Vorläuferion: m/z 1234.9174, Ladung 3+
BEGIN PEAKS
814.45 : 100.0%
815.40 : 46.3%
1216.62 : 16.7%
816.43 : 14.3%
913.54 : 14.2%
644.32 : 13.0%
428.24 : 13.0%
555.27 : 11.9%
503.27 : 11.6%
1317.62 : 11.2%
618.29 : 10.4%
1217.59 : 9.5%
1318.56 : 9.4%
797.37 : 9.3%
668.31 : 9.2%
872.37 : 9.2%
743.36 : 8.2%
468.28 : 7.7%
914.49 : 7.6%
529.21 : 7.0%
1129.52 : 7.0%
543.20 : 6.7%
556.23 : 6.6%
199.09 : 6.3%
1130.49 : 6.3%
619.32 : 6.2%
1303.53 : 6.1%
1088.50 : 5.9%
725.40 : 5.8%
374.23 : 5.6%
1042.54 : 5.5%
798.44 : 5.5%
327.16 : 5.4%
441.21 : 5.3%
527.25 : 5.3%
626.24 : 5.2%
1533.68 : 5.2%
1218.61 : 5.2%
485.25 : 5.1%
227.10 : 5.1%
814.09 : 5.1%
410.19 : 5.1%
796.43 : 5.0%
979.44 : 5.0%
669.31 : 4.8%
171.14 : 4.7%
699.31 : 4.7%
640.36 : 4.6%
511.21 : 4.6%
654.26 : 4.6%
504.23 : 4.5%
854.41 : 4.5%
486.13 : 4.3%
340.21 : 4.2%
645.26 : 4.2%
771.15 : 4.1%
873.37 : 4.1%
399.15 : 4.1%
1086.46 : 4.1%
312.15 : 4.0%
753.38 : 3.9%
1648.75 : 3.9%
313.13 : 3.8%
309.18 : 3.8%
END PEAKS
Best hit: TPTQTDVESEKSPEIQADVDSQTSSEVPVDENLK
Match probability: 99%
Modifications: none
Chemical formula: C153H248N40O66
Precursor error: +0.7 ppm
Protein: Tetratricopeptide TPR_2 (Tery_3314, Q10ZA6)
Organism: Trichodesmium erythraeum
Order not fixed by the main ion series: T1-P2, T3-Q4, S9-E10, K11-S12, P13-Q22, P28-V29, N32-K34
What each peak is: a2 (171.14), b2 (199.09), y3 (374.23), b4-H2O (410.19), b4 (428.24), y4-H2O (485.25), y4 (503.27), y4 M+1 (504.23), b5-H2O (511.21), b5 (529.21), y5 (618.29), b6-H2O (626.24), b6 (644.32), b6 M+1 (645.26), y6-H2O (699.31), b7-H2O (725.40), b7 (743.36), y7-H2O (796.43), y7-NH3 (797.37), y7-NH3 M+1 (798.44), y7 (814.45), y7 M+1 (815.40), b8-H2O (854.41), b8 (872.37), b8 M+1 (873.37), y8 (913.54), y8 M+1 (914.49), y9 (1042.54), b10 (1088.50), y11 (1216.62), y11 M+1 (1217.59), b12 (1303.53), y12 (1317.62), y12 M+1 (1318.56)

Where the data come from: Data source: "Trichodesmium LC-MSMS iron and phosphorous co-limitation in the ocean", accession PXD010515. The sample comes from Trichodesmium erythraeum IMS101. Proteins were cut into peptides with trypsin. Source instrument: Orbitrap Fusion. Expect fragment mass errors of up to 0.5 m/z.